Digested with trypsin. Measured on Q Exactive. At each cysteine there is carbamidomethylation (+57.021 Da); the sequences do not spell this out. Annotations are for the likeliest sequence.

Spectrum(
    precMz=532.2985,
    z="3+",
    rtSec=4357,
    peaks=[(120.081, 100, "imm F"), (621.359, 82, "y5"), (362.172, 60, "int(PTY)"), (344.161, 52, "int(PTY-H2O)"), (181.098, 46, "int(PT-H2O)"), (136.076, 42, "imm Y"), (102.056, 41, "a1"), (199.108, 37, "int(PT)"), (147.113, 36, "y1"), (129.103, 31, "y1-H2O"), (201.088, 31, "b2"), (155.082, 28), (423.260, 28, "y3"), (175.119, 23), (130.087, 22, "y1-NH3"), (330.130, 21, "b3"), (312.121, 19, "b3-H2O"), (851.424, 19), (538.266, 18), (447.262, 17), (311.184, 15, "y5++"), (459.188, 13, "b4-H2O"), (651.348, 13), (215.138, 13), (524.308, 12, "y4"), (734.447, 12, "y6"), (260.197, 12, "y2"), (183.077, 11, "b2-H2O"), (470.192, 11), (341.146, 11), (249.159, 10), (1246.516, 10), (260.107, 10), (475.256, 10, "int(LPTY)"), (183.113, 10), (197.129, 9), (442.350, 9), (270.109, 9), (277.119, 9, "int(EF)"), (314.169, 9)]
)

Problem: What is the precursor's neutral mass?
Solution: Evaluating 3 × (m/z − 1.00728) gives 1593.874 Da.

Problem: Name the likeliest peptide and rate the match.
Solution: EAEFISAILPTYIK
Estimated probability: 0.99

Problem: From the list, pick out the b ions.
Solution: b2 and b3.

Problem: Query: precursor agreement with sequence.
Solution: Referenced to the computed m/z of 532.2957, the error is +5.2 ppm.

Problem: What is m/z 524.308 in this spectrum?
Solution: m/z 524.308 = y4; the last 4 residues (TYIK), charge 1+.

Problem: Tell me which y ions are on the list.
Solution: y1, y2, y3, y4, y5 and y6.